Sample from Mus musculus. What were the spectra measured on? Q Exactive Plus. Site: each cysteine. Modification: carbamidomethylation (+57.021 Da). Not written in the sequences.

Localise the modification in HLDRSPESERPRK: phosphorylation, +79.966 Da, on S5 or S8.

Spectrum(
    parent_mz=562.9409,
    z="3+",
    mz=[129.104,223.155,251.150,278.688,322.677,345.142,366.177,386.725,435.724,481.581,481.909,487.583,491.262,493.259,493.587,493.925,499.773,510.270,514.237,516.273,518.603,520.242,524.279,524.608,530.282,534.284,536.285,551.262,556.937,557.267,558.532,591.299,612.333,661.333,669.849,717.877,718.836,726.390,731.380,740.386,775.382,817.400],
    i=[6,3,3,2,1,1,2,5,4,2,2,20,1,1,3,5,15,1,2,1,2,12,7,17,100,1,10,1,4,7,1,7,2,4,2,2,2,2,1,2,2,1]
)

Modified at S5: HLDRS(ph)PESERPRK. b_5^2 at 345.142, y_6^2 at 386.725 and y_8^2 at 499.773 can be matched with the modification on S5, but not with it on S8.

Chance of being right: 0.99
Peak identities: 129.104 [y_1-18], 223.155 [a_2], 251.150 [b_2], 278.688 [y_4^2], 345.142 [b_5^2], 366.177 [b_3], 386.725 [y_6^2], 491.262 [y_8-17^2], 499.773 [y_8^2], 530.282 [p-98^3], 534.284 [y_9-98^2], 556.937 [p-18^3], 557.267 [p-17^3], 591.299 [b_5-98], 612.333 [y_10-98^2], 669.849 [y_11-98^2], 718.836 [y_11^2], 726.390 [y_12-98^2], 775.382 [y_12^2], 817.400 [b_7-98]